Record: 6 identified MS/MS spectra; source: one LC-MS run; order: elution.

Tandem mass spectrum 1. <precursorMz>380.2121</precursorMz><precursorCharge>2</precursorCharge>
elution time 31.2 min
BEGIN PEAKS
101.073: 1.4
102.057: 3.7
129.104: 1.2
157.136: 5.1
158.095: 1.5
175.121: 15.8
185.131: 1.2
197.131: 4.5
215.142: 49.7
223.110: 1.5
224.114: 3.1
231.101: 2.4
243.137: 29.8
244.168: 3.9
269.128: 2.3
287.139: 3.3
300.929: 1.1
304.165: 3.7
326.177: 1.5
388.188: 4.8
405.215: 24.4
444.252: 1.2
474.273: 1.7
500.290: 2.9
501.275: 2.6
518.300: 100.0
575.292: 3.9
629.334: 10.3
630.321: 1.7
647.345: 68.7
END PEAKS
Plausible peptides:
  ALMAEPK (good)
Fragment annotation:
BEGIN PEAKS
101.073: 1.4 <?>
102.057: 3.7 <?>
129.104: 1.2 <?>
157.136: 5.1 <a2>
158.095: 1.5 <?>
175.121: 15.8 <?>
185.131: 1.2 <b2>
197.131: 4.5 <?>
215.142: 49.7 <?>
223.110: 1.5 <?>
224.114: 3.1 <?>
231.101: 2.4 <?>
243.137: 29.8 <?>
244.168: 3.9 <y2>
269.128: 2.3 <?>
287.139: 3.3 <?>
300.929: 1.1 <?>
304.165: 3.7 <?>
326.177: 1.5 <?>
388.188: 4.8 <?>
405.215: 24.4 <?>
444.252: 1.2 <y4>
474.273: 1.7 <?>
500.290: 2.9 <?>
501.275: 2.6 <?>
518.300: 100.0 <?>
575.292: 3.9 <y5>
629.334: 10.3 <?>
630.321: 1.7 <?>
647.345: 68.7 <?>
END PEAKS

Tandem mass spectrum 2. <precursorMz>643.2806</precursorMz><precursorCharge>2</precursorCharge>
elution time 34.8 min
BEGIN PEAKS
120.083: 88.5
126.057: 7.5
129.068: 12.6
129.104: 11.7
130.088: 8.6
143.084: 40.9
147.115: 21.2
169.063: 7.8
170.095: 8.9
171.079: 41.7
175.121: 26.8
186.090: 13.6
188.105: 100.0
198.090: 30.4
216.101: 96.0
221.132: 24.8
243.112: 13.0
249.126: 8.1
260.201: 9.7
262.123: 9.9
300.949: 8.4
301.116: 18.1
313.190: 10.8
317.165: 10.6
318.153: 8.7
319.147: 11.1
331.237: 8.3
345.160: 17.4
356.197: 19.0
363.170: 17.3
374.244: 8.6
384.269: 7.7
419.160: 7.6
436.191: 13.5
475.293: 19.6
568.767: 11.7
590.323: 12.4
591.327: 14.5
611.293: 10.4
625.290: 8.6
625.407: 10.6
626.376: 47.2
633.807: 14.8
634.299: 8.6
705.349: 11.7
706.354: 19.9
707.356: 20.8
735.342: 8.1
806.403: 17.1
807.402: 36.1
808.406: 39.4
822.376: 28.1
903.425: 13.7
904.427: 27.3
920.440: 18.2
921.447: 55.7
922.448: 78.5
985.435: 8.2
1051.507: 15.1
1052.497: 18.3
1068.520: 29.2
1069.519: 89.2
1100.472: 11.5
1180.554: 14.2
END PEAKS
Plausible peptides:
  ANDYSDALC[Carbamidomethyl]EK (good)
Fragment annotation:
BEGIN PEAKS
120.083: 88.5 <?>
126.057: 7.5 <?>
129.068: 12.6 <?>
129.104: 11.7 <y1-18>
130.088: 8.6 <y1-17>
143.084: 40.9 <?>
147.115: 21.2 <y1>
169.063: 7.8 <b2-17>
170.095: 8.9 <?>
171.079: 41.7 <?>
175.121: 26.8 <?>
186.090: 13.6 <b2>
188.105: 100.0 <?>
198.090: 30.4 <?>
216.101: 96.0 <?>
221.132: 24.8 <?>
243.112: 13.0 <?>
249.126: 8.1 <?>
260.201: 9.7 <?>
262.123: 9.9 <?>
300.949: 8.4 <?>
301.116: 18.1 <b3>
313.190: 10.8 <?>
317.165: 10.6 <?>
318.153: 8.7 <?>
319.147: 11.1 <?>
331.237: 8.3 <?>
345.160: 17.4 <?>
356.197: 19.0 <?>
363.170: 17.3 <?>
374.244: 8.6 <?>
384.269: 7.7 <?>
419.160: 7.6 <y3-17>
436.191: 13.5 <y3>
475.293: 19.6 <?>
568.767: 11.7 <?>
590.323: 12.4 <?>
591.327: 14.5 <?>
611.293: 10.4 <?>
625.290: 8.6 <?>
625.407: 10.6 <?>
626.376: 47.2 <?>
633.807: 14.8 <?>
634.299: 8.6 <?>
705.349: 11.7 <?>
706.354: 19.9 <?>
707.356: 20.8 <?>
735.342: 8.1 <y6>
806.403: 17.1 <?>
807.402: 36.1 <?>
808.406: 39.4 <?>
822.376: 28.1 <y7>
903.425: 13.7 <?>
904.427: 27.3 <?>
920.440: 18.2 <?>
921.447: 55.7 <?>
922.448: 78.5 <?>
985.435: 8.2 <y8>
1051.507: 15.1 <?>
1052.497: 18.3 <?>
1068.520: 29.2 <?>
1069.519: 89.2 <?>
1100.472: 11.5 <y9>
1180.554: 14.2 <?>
END PEAKS

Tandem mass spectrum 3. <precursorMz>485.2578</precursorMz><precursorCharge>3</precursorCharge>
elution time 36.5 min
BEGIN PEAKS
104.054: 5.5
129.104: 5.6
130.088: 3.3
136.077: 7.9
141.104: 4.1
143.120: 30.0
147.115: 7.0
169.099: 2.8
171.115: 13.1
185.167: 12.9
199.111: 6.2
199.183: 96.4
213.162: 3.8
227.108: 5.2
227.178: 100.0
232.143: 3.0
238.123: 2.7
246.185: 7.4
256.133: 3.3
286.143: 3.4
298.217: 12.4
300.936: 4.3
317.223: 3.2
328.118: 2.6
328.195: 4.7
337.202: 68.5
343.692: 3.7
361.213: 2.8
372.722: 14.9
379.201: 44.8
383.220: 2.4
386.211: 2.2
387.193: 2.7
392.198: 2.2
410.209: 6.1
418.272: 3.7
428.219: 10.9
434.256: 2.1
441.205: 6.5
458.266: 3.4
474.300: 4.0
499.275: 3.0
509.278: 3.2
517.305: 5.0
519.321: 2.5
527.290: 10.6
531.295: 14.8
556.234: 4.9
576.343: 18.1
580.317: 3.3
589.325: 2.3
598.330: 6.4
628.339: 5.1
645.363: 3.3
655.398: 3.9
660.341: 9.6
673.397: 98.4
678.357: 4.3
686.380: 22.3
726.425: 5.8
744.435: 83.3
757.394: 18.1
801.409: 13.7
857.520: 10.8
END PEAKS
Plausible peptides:
  KISEYGMQLQEK (good)
Fragment annotation:
BEGIN PEAKS
104.054: 5.5 <immonium M>
129.104: 5.6 <y1-18>
130.088: 3.3 <y1-17>
136.077: 7.9 <immonium Y>
141.104: 4.1 <?>
143.120: 30.0 <?>
147.115: 7.0 <y1>
169.099: 2.8 <?>
171.115: 13.1 <?>
185.167: 12.9 <?>
199.111: 6.2 <?>
199.183: 96.4 <?>
213.162: 3.8 <?>
227.108: 5.2 <?>
227.178: 100.0 <?>
232.143: 3.0 <?>
238.123: 2.7 <?>
246.185: 7.4 <?>
256.133: 3.3 <?>
286.143: 3.4 <?>
298.217: 12.4 <?>
300.936: 4.3 <?>
317.223: 3.2 <?>
328.118: 2.6 <?>
328.195: 4.7 <?>
337.202: 68.5 <?>
343.692: 3.7 <?>
361.213: 2.8 <?>
372.722: 14.9 <?>
379.201: 44.8 <?>
383.220: 2.4 <?>
386.211: 2.2 <y3-18>
387.193: 2.7 <y3-17>
392.198: 2.2 <?>
410.209: 6.1 <?>
418.272: 3.7 <?>
428.219: 10.9 <?>
434.256: 2.1 <?>
441.205: 6.5 <?>
458.266: 3.4 <b4>
474.300: 4.0 <?>
499.275: 3.0 <?>
509.278: 3.2 <?>
517.305: 5.0 <y4>
519.321: 2.5 <?>
527.290: 10.6 <?>
531.295: 14.8 <?>
556.234: 4.9 <?>
576.343: 18.1 <?>
580.317: 3.3 <?>
589.325: 2.3 <?>
598.330: 6.4 <?>
628.339: 5.1 <y5-17>
645.363: 3.3 <y5>
655.398: 3.9 <?>
660.341: 9.6 <b6-18>
673.397: 98.4 <?>
678.357: 4.3 <b6>
686.380: 22.3 <?>
726.425: 5.8 <?>
744.435: 83.3 <?>
757.394: 18.1 <?>
801.409: 13.7 <?>
857.520: 10.8 <?>
END PEAKS
Probable second peptide in the scan: LLAPGTTAVK (2+, m/z 485.81): b2 at 227.178, y2 at 246.185, b3 at 298.217, y3 at 317.223, y4 at 418.272, y5 at 519.321, y6 at 576.343, y7 at 673.397, y8 at 744.435, y9 at 857.520

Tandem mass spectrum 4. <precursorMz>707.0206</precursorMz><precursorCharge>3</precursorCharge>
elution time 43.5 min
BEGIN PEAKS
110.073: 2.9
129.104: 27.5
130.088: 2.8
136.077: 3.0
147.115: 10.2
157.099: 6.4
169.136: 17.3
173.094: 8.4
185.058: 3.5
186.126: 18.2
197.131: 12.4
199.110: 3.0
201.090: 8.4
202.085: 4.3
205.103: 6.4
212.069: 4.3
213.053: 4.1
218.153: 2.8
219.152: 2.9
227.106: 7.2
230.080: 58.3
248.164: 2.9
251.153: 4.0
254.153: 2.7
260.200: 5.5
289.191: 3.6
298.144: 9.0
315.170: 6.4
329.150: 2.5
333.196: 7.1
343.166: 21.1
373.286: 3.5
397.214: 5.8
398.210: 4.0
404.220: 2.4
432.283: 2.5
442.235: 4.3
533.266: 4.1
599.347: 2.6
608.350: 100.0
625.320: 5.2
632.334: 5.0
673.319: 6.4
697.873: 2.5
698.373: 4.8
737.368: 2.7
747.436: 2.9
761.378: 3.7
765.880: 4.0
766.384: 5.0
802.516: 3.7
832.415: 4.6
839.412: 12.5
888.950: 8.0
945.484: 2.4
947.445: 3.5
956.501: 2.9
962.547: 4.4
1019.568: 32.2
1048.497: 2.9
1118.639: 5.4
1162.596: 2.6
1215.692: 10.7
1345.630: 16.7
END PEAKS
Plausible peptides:
  DNIVFGKPEATDAEVEDAAK (firm)
Fragment annotation:
BEGIN PEAKS
110.073: 2.9 <?>
129.104: 27.5 <y1-18>
130.088: 2.8 <y1-17>
136.077: 3.0 <?>
147.115: 10.2 <y1>
157.099: 6.4 <?>
169.136: 17.3 <?>
173.094: 8.4 <?>
185.058: 3.5 <?>
186.126: 18.2 <?>
197.131: 12.4 <?>
199.110: 3.0 <?>
201.090: 8.4 <?>
202.085: 4.3 <a2>
205.103: 6.4 <?>
212.069: 4.3 <b2-18>
213.053: 4.1 <b2-17>
218.153: 2.8 <y2>
219.152: 2.9 <?>
227.106: 7.2 <?>
230.080: 58.3 <b2>
248.164: 2.9 <?>
251.153: 4.0 <?>
254.153: 2.7 <?>
260.200: 5.5 <?>
289.191: 3.6 <y3>
298.144: 9.0 <int. PEA>
315.170: 6.4 <a3>
329.150: 2.5 <?>
333.196: 7.1 <int. FGK>
343.166: 21.1 <b3>
373.286: 3.5 <?>
397.214: 5.8 <?>
398.210: 4.0 <?>
404.220: 2.4 <y4>
432.283: 2.5 <?>
442.235: 4.3 <b4>
533.266: 4.1 <y5>
599.347: 2.6 <?>
608.350: 100.0 <?>
625.320: 5.2 <?>
632.334: 5.0 <y6>
673.319: 6.4 <y13^2>
697.873: 2.5 <?>
698.373: 4.8 <?>
737.368: 2.7 <y14^2>
747.436: 2.9 <?>
761.378: 3.7 <y7>
765.880: 4.0 <y15^2>
766.384: 5.0 <y15^2 iso1>
802.516: 3.7 <?>
832.415: 4.6 <y8>
839.412: 12.5 <y16^2>
888.950: 8.0 <y17^2>
945.484: 2.4 <y18^2>
947.445: 3.5 <y9>
956.501: 2.9 <?>
962.547: 4.4 <?>
1019.568: 32.2 <?>
1048.497: 2.9 <y10>
1118.639: 5.4 <?>
1162.596: 2.6 <?>
1215.692: 10.7 <?>
1345.630: 16.7 <y13>
END PEAKS

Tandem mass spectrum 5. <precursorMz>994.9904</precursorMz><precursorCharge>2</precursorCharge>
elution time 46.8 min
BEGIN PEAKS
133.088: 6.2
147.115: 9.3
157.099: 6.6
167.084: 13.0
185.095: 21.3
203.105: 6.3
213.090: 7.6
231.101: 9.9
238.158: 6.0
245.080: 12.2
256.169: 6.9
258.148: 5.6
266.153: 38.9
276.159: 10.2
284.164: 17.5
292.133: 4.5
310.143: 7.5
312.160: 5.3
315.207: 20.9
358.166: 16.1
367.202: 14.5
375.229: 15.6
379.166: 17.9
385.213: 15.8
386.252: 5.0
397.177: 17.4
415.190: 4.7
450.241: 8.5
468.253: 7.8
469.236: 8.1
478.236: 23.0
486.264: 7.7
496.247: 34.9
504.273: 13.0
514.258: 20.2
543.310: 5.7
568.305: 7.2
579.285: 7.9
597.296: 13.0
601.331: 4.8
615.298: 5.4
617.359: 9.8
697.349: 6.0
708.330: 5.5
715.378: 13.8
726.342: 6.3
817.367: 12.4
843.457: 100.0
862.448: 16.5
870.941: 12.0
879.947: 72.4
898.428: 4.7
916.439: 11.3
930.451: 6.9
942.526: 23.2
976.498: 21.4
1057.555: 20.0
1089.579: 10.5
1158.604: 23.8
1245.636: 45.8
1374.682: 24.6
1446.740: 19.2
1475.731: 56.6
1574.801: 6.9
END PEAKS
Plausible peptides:
  ETPSVTESTDVPELEVEK (firm)
Fragment annotation:
BEGIN PEAKS
133.088: 6.2 <?>
147.115: 9.3 <y1>
157.099: 6.6 <int. PS-28>
167.084: 13.0 <int. PS-18>
185.095: 21.3 <int. PS>
203.105: 6.3 <a2>
213.090: 7.6 <b2-18>
231.101: 9.9 <b2>
238.158: 6.0 <?>
245.080: 12.2 <?>
256.169: 6.9 <?>
258.148: 5.6 <y2-18>
266.153: 38.9 <int. PSV-18>
276.159: 10.2 <y2>
284.164: 17.5 <int. PSV>
292.133: 4.5 <?>
310.143: 7.5 <b3-18>
312.160: 5.3 <int. DVP>
315.207: 20.9 <?>
358.166: 16.1 <int. EVE>
367.202: 14.5 <?>
375.229: 15.6 <y3>
379.166: 17.9 <?>
385.213: 15.8 <int. TPSV>
386.252: 5.0 <?>
397.177: 17.4 <b4-18>
415.190: 4.7 <b4>
450.241: 8.5 <?>
468.253: 7.8 <?>
469.236: 8.1 <int. PELE>
478.236: 23.0 <?>
486.264: 7.7 <y4-18>
496.247: 34.9 <b5-18>
504.273: 13.0 <y4>
514.258: 20.2 <b5>
543.310: 5.7 <?>
568.305: 7.2 <int. PELEV>
579.285: 7.9 <?>
597.296: 13.0 <b6-18>
601.331: 4.8 <?>
615.298: 5.4 <?>
617.359: 9.8 <y5>
697.349: 6.0 <int. PELEVE>
708.330: 5.5 <?>
715.378: 13.8 <?>
726.342: 6.3 <b7-18>
817.367: 12.4 <?>
843.457: 100.0 <y7>
862.448: 16.5 <?>
870.941: 12.0 <y16-18^2>
879.947: 72.4 <y16^2>
898.428: 4.7 <?>
916.439: 11.3 <?>
930.451: 6.9 <?>
942.526: 23.2 <y8>
976.498: 21.4 <?>
1057.555: 20.0 <y9>
1089.579: 10.5 <?>
1158.604: 23.8 <y10>
1245.636: 45.8 <y11>
1374.682: 24.6 <y12>
1446.740: 19.2 <?>
1475.731: 56.6 <y13>
1574.801: 6.9 <y14>
END PEAKS

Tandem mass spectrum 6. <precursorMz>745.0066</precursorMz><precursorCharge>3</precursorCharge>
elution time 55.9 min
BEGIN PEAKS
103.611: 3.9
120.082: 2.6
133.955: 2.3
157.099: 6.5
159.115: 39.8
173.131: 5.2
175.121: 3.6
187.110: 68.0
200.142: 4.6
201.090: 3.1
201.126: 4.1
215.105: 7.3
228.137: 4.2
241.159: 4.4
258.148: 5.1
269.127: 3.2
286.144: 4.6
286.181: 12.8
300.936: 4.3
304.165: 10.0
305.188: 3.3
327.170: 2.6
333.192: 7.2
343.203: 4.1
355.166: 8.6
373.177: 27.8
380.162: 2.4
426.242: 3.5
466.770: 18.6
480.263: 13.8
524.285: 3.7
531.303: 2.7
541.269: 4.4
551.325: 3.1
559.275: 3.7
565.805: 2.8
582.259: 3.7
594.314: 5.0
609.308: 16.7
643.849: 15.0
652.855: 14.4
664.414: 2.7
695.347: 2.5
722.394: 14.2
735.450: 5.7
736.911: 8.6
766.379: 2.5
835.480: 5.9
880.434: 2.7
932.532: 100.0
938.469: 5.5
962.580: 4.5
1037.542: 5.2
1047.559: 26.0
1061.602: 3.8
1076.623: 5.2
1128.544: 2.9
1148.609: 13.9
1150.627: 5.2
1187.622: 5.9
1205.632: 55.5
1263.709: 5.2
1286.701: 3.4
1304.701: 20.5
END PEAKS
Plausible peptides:
  EGTQEEFFHTFNALYDER (good)
Fragment annotation:
BEGIN PEAKS
103.611: 3.9 <?>
120.082: 2.6 <immonium F>
133.955: 2.3 <?>
157.099: 6.5 <?>
159.115: 39.8 <?>
173.131: 5.2 <?>
175.121: 3.6 <y1>
187.110: 68.0 <?>
200.142: 4.6 <?>
201.090: 3.1 <?>
201.126: 4.1 <?>
215.105: 7.3 <?>
228.137: 4.2 <?>
241.159: 4.4 <?>
258.148: 5.1 <?>
269.127: 3.2 <?>
286.144: 4.6 <?>
286.181: 12.8 <?>
300.936: 4.3 <?>
304.165: 10.0 <y2>
305.188: 3.3 <?>
327.170: 2.6 <?>
333.192: 7.2 <?>
343.203: 4.1 <?>
355.166: 8.6 <?>
373.177: 27.8 <?>
380.162: 2.4 <?>
426.242: 3.5 <?>
466.770: 18.6 <?>
480.263: 13.8 <?>
524.285: 3.7 <?>
531.303: 2.7 <?>
541.269: 4.4 <?>
551.325: 3.1 <?>
559.275: 3.7 <?>
565.805: 2.8 <?>
582.259: 3.7 <y4>
594.314: 5.0 <?>
609.308: 16.7 <?>
643.849: 15.0 <?>
652.855: 14.4 <?>
664.414: 2.7 <?>
695.347: 2.5 <y5>
722.394: 14.2 <?>
735.450: 5.7 <?>
736.911: 8.6 <?>
766.379: 2.5 <y6>
835.480: 5.9 <?>
880.434: 2.7 <y7>
932.532: 100.0 <?>
938.469: 5.5 <?>
962.580: 4.5 <?>
1037.542: 5.2 <?>
1047.559: 26.0 <?>
1061.602: 3.8 <?>
1076.623: 5.2 <?>
1128.544: 2.9 <y9>
1148.609: 13.9 <?>
1150.627: 5.2 <?>
1187.622: 5.9 <?>
1205.632: 55.5 <?>
1263.709: 5.2 <?>
1286.701: 3.4 <?>
1304.701: 20.5 <?>
END PEAKS
Probable second peptide in the scan: DVAENGGIALFVGTK (2+, m/z 745.91): b2 at 215.105, b3 at 286.144, y3 at 305.188, y5 at 551.325, y6 at 664.414, y7 at 735.450, y10 at 962.580, y11 at 1076.623

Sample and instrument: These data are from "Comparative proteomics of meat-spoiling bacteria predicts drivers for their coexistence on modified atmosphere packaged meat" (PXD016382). Experimental condition: material: bacterial cells; medium: meat simulation medium; time: exponential growth phase. Cleaved with trypsin. Peptides were fragmented with HCD and the spectra were recorded on Q Exactive HF-X.